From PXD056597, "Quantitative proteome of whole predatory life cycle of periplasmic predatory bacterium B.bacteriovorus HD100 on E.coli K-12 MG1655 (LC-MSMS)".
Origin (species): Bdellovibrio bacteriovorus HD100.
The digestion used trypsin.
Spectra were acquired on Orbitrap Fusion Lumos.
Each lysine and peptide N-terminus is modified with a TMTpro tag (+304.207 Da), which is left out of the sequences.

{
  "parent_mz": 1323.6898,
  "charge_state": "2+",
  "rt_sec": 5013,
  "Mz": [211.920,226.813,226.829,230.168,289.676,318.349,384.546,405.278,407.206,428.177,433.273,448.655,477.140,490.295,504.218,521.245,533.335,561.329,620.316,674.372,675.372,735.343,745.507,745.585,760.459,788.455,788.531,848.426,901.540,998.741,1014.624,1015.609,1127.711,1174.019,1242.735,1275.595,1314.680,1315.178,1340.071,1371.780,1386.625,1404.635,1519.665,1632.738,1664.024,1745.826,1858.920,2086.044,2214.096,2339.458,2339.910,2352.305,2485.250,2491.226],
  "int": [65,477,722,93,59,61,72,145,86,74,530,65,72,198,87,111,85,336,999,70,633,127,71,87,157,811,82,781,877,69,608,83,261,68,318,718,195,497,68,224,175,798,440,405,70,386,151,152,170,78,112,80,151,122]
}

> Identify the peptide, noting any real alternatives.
{"QGANLLLLDEPTNDLDVNTMR": "99%"}

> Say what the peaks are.
y5 620.32; b6 901.54; b5 788.46; y12 1404.64; y7 848.43; y11 1275.60; b4 675.37; b7 1014.62; b1 433.27; p-NH3^2+ 1315.18; y13 1519.67; y14 1632.74; y15 1745.83; b3 561.33; b9 1242.74; b8 1127.71; b10 1371.78; b2 490.30; p-H2O^2+ 1314.68; y12-H2O 1386.63; y20 2214.10; a5 760.46; y18 2086.04; y16 1858.92; a1 405.28; y6 735.34; y4 521.25; y4-NH3 504.22; y3 407.21; a3 533.34; int PTND 428.18

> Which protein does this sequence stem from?
Energy-dependent translational throttle protein EttA (ettA, Q6MNC7), residues 465 to 485.

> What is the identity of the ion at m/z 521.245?
You are looking at y4 at m/z 521.245, which corresponds to the last 4 residues (NTMR), charge 1+.

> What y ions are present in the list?
y3, y4, y5, y6, y7, y11, y12, y13, y14, y15, y16, y18 and y20.